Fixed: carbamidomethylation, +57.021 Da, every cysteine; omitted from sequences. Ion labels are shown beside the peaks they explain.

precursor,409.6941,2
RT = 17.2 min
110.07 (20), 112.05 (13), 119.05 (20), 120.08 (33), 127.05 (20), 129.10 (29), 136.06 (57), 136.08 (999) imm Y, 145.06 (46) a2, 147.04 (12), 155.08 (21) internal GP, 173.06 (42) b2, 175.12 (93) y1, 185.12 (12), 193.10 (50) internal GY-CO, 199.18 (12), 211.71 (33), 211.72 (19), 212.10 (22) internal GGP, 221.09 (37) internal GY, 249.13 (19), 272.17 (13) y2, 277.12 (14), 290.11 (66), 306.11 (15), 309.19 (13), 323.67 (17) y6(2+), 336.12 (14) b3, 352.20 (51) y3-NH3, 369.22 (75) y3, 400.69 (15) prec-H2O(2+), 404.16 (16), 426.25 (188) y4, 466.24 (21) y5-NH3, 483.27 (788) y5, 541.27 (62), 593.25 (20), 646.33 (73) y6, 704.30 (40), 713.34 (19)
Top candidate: DGYGGPPR, 99%
Mods: none
Formula: C35H51N11O12
Explained intensity: 82%
Bonds covered: 6 of 7
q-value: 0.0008
Taxon: Mus musculus
Precursor neutral mass: 817.374 Da
Stretches of unproven order: D1-G2

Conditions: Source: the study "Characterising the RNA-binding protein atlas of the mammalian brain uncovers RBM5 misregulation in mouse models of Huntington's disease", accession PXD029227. The sample comes from Mus musculus. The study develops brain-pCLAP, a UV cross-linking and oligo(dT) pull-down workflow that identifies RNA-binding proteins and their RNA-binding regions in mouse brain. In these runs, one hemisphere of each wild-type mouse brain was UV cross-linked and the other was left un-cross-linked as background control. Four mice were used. Sample details: material: brain hemisphere dissociated cells; genotype: wild type (R6/2 littermate); treatment: UV cross-linked (254 nm); extract: oligo(dT) pull-down of RNA-bound peptides; method: Q Exactive HF, C18 nanoLC, DDA. The proteins underwent trypsin digestion. For these spectra the fragmentation method was HCD.